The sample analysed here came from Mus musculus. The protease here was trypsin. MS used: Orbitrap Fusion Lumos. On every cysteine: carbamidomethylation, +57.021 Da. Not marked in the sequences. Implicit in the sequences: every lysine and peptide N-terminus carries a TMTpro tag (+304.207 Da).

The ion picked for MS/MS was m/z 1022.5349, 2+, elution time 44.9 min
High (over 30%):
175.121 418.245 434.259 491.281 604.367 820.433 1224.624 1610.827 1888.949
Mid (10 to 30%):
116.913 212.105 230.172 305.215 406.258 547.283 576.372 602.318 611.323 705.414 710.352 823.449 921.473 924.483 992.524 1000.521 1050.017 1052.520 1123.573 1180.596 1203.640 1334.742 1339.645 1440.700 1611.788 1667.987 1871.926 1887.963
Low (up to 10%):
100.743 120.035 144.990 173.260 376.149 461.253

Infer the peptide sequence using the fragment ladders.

A neutral mass of 2043.055 Da follows from the precursor at m/z 1022.5349 with charge 2+.

Start at 19.018 (water plus a proton) and follow the y series from the C-terminus:
y1 175.121: +156.103 = R
y(n) 418.245: +243.124 = tentatively R + S, order unknown
y(n) 547.283: +129.038 = E
y(n) 710.352: +163.069 = Y
y(n) 924.483: +214.131 = tentatively L/I + T, order unknown
y(n) 1123.573: +199.090 = tentatively A + Q, order unknown
y(n) 1224.624: +101.051 = T
y(n) 1339.645: +115.021 = D
y(n) 1440.700: +101.055 = T
Subtract the last y ion from the whole peptide (MH+): 603.36 = tentatively L/I + W, after taking off the terminal +304.21, order unknown

b series, N-terminal residue first, counted from a proton (1.007):
b1 434.259: +433.252 = E with the terminal +304.21
b2 491.281: +57.022 = G
b3 604.367: +113.086 = L/I
b4 705.414: +101.047 = T
b5 820.433: +115.019 = D
b6 921.473: +101.040 = T
b7 992.524: +71.051 = A

From b 992.524, y 924.483 and the neutral mass: 128.06 = Q

Putting the steps together: EGLTDTAQ[214.131]YE[243.124]R. This is not a full sequence. Leu and Ile weigh the same, so both are written L.

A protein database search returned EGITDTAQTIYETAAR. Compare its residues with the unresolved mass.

214.131 = TI (calculated 214.132)
243.124 = TAA (calculated 243.122)
Calculated mass 2043.045 Da; observed 2043.055 Da.

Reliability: 99%
Fragment matches: 175.121 is y1+, 418.245 is y4+, 547.283 is y5+, 710.352 is y6+, 924.483 is y8+, 1052.520 is y9+, 1123.573 is y10+, 1224.624 is y11+, 1339.645 is y12+, 1440.700 is y13+, 1610.827 is y15+, 434.259 is b1+, 491.281 is b2+, 604.367 is b3+, 705.414 is b4+, 820.433 is b5+, 921.473 is b6+, 992.524 is b7+, 1203.640 is b9-H2O+, 406.258 is a1+, 576.372 is a3+, 305.215 is tag ion